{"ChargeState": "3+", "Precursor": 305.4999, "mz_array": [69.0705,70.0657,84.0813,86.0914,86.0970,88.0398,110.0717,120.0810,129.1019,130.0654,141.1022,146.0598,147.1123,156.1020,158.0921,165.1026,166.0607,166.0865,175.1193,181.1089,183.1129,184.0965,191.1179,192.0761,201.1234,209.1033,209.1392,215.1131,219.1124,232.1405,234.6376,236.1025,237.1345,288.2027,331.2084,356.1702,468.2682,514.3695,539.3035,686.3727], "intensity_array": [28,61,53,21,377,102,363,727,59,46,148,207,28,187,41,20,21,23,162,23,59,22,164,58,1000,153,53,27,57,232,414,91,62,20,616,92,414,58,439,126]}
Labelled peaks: 175.1193 (y1); 232.1405 (y2); 331.2084 (y3); 468.2682 (y4); 234.6376 (y4 2+); 539.3035 (y5); 686.3727 (y6); 158.0921 (y1-NH3); 215.1131 (y2-NH3); 88.0398 (a1); 201.1234 (a2); 181.1089 (internal AH-CO); 191.1179 (internal FA-CO); 209.1033 (internal AH); 209.1392 (internal HV-CO); 219.1124 (internal FA); 237.1345 (internal HV); 356.1702 (internal FAH); 86.0970 (imm(L/I)); 110.0717 (imm(H)); 120.0810 (imm(F))
Candidates, best first:
1) DIFAHVGR (confidence 0.99)
Monoisotopic mass: 913.4770 Da | Error: +1.0 ppm | Species: Verticillium dahliae | Neutral mass: 913.478 Da

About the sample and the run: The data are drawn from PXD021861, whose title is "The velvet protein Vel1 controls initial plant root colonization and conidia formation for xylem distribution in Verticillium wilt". Taxon: Verticillium dahliae JR2. The study characterises the four velvet proteins of the plant-pathogenic fungus Verticillium dahliae (Vel1, Vel2, Vel3, Vos1) in development, secondary metabolism and tomato infection. For the proteomics part, GFP-tagged velvet proteins were affinity-purified from vegetative mycelium with GFP-Trap beads and compared with free GFP and wild-type controls to find interaction partners. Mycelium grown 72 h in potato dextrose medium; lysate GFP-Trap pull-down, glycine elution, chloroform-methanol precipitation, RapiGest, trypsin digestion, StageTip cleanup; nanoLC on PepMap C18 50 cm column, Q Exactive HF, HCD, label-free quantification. Sample details: strain: JR2; material: mycelium; medium: potato dextrose medium; time: 72 h growth; extract: GFP-Trap affinity pull-down. Digestion of the proteins employed trypsin. The mass spectrometer was Q Exactive HF. Fragments with a clear isotope pattern were recalculated as singly charged ions.